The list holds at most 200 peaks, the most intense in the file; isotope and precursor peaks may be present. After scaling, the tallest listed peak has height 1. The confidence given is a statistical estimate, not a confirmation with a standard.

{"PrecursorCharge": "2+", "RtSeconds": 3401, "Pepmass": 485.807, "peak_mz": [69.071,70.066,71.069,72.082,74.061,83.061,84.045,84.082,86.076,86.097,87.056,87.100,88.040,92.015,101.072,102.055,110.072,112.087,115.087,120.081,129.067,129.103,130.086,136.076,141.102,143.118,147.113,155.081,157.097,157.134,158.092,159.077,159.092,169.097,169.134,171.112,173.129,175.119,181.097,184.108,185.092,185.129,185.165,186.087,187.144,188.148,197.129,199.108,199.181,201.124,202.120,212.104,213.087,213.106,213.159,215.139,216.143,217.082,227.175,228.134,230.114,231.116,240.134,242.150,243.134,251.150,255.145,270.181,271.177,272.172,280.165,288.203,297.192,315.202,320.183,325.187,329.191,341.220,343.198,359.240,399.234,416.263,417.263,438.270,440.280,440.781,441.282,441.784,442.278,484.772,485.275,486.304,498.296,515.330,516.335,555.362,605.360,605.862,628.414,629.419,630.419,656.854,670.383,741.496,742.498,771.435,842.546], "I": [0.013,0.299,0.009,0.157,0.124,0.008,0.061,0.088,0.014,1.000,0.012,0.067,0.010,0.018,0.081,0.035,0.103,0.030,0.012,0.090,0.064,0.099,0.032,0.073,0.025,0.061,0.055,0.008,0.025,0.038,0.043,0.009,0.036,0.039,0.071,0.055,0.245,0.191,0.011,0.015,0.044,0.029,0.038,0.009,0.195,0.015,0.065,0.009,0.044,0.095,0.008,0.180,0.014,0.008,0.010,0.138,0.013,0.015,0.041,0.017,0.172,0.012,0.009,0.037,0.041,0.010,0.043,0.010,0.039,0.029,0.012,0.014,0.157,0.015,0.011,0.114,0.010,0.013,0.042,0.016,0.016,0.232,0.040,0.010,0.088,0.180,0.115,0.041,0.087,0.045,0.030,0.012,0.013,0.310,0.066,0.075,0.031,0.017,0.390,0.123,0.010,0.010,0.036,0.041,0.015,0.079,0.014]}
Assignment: GATILVGALR
Estimated probability: 99%
Modifications: none
Calculated monoisotopic mass: 969.5971 Da
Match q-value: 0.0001
Neutral mass: 969.599 Da
Order not fixed by the main ion series: G1-A2
Peak identities: 72.082 is imm. V | 74.061 is imm. T | 86.097 is imm. L/I | 87.100 is imm. L/I isotope | 101.072 is a2 | 112.087 is imm. R-17 | 129.067 is b2 | 129.103 is internal-VG-28 | 157.097 is internal-VG | 157.134 is internal-AL-28 | 158.092 is y1-17 | 175.119 is y1 | 185.129 is internal-AL | 185.165 is internal-LV-28 | 187.144 is internal-TI-28 | 188.148 is internal-TI-28 isotope | 197.129 is internal-TI-18 | 199.181 is internal-IL-28 | 202.120 is a3 | 212.104 is b3-18 | 213.106 is b3-18 isotope | 213.159 is internal-LV | 215.139 is internal-TI | 216.143 is internal-TI isotope | 227.175 is internal-IL | 228.134 is internal-VGA | 230.114 is b3 | 231.116 is b3 isotope | 242.150 is internal-GAL | 270.181 is internal-LVG | 271.177 is y2-17 | 288.203 is y2 | 315.202 is a4 | 325.187 is b4-18 | 341.220 is internal-LVGA | 343.198 is b4 | 359.240 is y3 | 399.234 is y4-17 | 416.263 is y4 | 417.263 is y4 isotope | 438.270 is b5-18 | 515.330 is y5 | 516.335 is y5 isotope | 628.414 is y6 | 629.419 is y6 isotope | 630.419 is y6 2nd isotope | 741.496 is y7 | 742.498 is y7 isotope | 842.546 is y8

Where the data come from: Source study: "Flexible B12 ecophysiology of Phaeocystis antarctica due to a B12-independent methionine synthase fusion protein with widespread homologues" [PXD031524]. Source species: Phaeocystis antarctica. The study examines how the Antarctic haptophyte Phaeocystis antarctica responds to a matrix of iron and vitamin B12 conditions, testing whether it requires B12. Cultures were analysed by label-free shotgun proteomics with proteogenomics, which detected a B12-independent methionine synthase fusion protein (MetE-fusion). Digestion of the proteins employed trypsin. Source instrument: Q Exactive.